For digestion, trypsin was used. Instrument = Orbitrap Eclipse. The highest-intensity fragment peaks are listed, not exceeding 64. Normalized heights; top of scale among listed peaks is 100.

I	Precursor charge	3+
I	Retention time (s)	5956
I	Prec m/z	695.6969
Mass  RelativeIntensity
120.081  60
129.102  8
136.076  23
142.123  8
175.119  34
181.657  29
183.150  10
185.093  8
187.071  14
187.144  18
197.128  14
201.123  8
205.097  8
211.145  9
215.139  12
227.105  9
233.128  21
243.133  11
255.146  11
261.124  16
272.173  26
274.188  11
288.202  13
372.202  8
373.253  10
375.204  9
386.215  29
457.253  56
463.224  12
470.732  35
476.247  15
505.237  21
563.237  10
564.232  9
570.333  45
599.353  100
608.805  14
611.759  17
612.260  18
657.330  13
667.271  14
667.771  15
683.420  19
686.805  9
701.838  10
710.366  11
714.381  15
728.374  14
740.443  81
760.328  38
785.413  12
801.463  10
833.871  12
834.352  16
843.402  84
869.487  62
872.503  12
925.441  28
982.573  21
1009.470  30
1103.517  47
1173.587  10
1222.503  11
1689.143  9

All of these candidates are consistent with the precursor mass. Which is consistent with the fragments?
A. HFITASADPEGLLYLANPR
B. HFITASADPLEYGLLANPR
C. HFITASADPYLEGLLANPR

Answer: C (HFITASADPYLEGLLANPR). Matching b and y ions: 9 for A, 12 for B and 16 for C.

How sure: 99%
Interpreted peaks:
120.08: immonium F
136.08: immonium Y
175.12: y1
187.07: internal AD
187.14: internal IT-CO
197.13: internal IT-H2O
215.14: internal IT
233.13: internal PY-CO
243.13: internal LE
255.15: y2-NH3
261.12: internal PY
272.17: y2
386.22: y3
457.25: y4
470.73: b9 2+
570.33: y5
608.81: b11 2+
657.33: b6
683.42: y6
701.84: b13 2+
710.37: b7-H2O
728.37: b7
740.44: y7
843.40: b8
869.49: y8
982.57: y9
1103.52: b10